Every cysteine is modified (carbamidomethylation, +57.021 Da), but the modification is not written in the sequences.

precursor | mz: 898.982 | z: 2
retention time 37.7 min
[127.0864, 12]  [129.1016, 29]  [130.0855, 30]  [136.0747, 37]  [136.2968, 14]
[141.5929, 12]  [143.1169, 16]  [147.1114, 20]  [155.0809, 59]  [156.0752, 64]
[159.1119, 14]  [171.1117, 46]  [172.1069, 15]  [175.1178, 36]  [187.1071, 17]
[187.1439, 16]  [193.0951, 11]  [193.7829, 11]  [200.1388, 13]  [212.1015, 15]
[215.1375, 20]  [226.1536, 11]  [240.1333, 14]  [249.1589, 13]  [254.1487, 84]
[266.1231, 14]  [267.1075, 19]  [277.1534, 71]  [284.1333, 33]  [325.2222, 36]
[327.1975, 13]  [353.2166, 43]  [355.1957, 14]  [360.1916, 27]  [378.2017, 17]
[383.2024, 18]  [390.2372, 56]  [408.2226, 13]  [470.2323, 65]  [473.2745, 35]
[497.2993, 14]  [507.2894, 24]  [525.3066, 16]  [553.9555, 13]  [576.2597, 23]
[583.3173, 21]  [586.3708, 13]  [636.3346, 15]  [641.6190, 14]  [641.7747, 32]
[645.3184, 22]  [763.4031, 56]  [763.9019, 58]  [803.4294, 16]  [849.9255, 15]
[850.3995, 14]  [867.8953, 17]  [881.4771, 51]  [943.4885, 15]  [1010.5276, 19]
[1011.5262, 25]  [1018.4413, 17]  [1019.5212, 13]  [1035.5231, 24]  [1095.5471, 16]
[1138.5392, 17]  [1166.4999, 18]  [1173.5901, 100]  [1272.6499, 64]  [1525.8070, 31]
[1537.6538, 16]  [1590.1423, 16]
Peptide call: GLTPGVVYEGQLISVQH - 99%
Formula: C81H129N21O25 | Calculated monoisotopic mass: 1795.9468 Da | Protein: Fibronectin (FN1, Q28275) | Location: 634-650 | Neutral mass: 1795.949 Da | Cleavage: one end was not made by the enzyme | Order taken from the database: G1-L2, P4-V6, G10-L12
Assignments: {"y10": 1173.5901, "b3-H2O": 254.1487, "y4": 470.2323, "y11": 1272.6499, "y1": 156.0752, "int PG": 155.0809, "y14²⁺ iso1": 763.9019, "y14²⁺": 763.4031, "y8": 881.4771, "b2": 171.1117, "int PGVV": 353.2166, "imm. Y": 136.0747, "y2": 284.1333, "y14": 1525.8070, "b6-H2O": 507.2894, "int PGVVYE": 645.3184, "y5": 583.3173, "int LT": 215.1375, "y9": 1010.5276, "y2-NH3": 267.1075, "y3": 383.2024, "int SV": 187.1071, "b6": 525.3066, "int LT-CO": 187.1439, "a2": 143.1169, "int SV-CO": 159.1119, "int TPGV": 355.1957, "y2-H2O": 266.1231, "b5-H2O": 408.2226, "int PG-CO": 127.0864}

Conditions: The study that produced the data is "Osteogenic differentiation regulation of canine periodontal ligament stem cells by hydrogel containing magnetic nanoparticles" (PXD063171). This sample is of Canis lupus lupus origin. The sample: material: periodontal ligament stem cells. Cleaved with trypsin. Instrument: Q Exactive.